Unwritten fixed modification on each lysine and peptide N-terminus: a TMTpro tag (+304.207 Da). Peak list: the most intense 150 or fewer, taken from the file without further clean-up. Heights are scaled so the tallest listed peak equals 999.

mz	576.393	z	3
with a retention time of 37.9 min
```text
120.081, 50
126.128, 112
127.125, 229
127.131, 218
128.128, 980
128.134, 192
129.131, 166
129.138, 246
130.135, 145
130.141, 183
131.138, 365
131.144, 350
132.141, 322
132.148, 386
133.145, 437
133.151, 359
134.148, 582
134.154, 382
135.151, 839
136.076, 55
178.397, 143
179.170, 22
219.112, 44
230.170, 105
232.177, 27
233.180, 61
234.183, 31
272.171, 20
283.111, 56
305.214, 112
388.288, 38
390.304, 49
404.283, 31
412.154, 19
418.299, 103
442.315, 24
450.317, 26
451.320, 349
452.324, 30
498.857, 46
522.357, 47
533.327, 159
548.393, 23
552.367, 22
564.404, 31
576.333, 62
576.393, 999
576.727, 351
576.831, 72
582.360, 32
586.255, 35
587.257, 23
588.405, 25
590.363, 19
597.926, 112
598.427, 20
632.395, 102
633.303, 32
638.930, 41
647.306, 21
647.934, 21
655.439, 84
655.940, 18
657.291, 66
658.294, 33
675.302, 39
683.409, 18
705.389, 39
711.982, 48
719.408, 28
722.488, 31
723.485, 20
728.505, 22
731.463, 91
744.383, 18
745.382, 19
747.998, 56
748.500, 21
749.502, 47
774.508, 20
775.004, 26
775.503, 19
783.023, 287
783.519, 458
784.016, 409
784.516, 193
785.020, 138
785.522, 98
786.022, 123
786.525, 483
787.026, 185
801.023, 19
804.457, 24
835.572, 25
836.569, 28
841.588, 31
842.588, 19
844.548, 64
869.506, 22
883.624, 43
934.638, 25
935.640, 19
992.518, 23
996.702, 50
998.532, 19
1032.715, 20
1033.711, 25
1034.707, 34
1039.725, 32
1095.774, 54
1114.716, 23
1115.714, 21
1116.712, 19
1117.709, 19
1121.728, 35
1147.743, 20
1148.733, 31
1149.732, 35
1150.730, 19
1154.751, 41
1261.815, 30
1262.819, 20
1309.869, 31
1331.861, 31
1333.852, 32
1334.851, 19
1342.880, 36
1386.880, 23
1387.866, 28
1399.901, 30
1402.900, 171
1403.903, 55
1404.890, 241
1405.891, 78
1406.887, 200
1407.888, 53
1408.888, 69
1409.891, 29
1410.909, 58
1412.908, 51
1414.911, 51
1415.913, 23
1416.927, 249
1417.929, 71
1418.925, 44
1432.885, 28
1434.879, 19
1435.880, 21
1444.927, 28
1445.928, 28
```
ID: IDVVLKK
Est. probability: 0.99
Elemental formula: C62[13C]21H146N12[15N]6O19
Calculated mass: 1726.1538 Da
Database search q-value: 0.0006
Source protein: UPF0045 protein ECM15 (ECM15, P35195)
Annotated peaks: 126.128: tag reporter | 127.125: tag reporter | 127.131: tag reporter | 128.128: tag reporter | 128.134: tag reporter | 129.131: tag reporter | 129.138: tag reporter | 130.135: tag reporter | 130.141: tag reporter | 131.138: tag reporter | 131.144: tag reporter | 132.141: tag reporter | 132.148: tag reporter | 133.145: tag reporter | 133.151: tag reporter | 134.148: tag reporter | 134.154: tag reporter | 135.151: tag reporter | 305.214: intact tag | 390.304: a1 | 418.299: b1 | 442.315: y2 2+ | 451.320: y1 | 452.324: y1 isotope | 498.857: y3 2+ | 533.327: b2 | 548.393: y4 2+ | 576.393: prec 3+ | 576.727: prec 3+ isotope | 597.926: y5 2+ | 598.427: y5 2+ isotope | 632.395: b3 | 638.930: b6 2+ | 655.439: y6 2+ | 655.940: y6 2+ isotope | 731.463: b4 | 844.548: b5 | 883.624: y2 | 996.702: y3 | 1095.774: y4 | 1309.869: y6

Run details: Species sampled: Saccharomyces cerevisiae. Sample conditions: strain: W303; material: cells; genotype: wild type; medium: YEPD (yeast extract, peptone, glucose); method: TMT isobaric labelling. Proteins were proteolysed with trypsin. Fragmentation: HCD.